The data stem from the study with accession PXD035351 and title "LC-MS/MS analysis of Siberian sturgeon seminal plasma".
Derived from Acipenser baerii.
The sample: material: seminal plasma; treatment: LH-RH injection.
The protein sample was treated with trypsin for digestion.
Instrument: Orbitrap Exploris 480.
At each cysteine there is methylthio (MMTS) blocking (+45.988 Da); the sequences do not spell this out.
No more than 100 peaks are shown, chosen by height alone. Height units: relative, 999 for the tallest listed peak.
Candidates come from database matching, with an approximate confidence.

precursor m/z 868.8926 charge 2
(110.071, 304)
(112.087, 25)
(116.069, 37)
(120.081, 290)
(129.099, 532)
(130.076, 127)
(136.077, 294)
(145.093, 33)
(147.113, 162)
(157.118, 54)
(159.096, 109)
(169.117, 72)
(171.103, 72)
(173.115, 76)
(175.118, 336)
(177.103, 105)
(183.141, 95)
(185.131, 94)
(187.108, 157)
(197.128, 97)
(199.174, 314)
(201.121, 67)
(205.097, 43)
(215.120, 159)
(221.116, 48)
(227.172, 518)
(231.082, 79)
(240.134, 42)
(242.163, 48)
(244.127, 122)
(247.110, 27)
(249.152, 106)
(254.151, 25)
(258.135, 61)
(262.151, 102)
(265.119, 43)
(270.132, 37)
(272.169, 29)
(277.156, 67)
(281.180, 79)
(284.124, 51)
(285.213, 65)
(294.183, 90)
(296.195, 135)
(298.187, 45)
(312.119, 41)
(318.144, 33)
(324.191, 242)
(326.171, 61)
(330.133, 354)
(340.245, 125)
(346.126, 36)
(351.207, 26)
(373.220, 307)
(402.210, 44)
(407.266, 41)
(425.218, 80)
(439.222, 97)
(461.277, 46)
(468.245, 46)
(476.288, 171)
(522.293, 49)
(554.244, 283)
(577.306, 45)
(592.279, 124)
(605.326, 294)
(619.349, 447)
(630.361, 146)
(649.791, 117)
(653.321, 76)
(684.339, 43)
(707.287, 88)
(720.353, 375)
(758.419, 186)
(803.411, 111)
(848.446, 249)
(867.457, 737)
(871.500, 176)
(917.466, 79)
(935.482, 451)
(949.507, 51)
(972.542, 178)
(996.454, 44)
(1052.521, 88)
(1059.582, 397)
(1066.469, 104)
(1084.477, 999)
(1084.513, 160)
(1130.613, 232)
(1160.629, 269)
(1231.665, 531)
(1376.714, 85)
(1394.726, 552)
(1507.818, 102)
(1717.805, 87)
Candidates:
* [-17.0265]-QLVDDVCSKDETLSR (0.99)
Explained intensity: 32%; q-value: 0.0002
Assigned peaks: 112.087 -> immonium R-NH3; 175.118 -> y1; 197.128 -> a2; 262.151 -> y2; 296.195 -> a3; 324.191 -> b3; 330.133 -> internal-VDD; 346.126 -> internal-DET; 439.222 -> b4; 468.245 -> y8++; 476.288 -> y4; 554.244 -> b5; 592.279 -> y10++; 605.326 -> y5; 649.791 -> y11++; 653.321 -> b6; 720.353 -> y6; 848.446 -> y7; 917.466 -> y8-H2O; 935.482 -> y8; 1066.469 -> y9-H2O; 1084.477 -> y9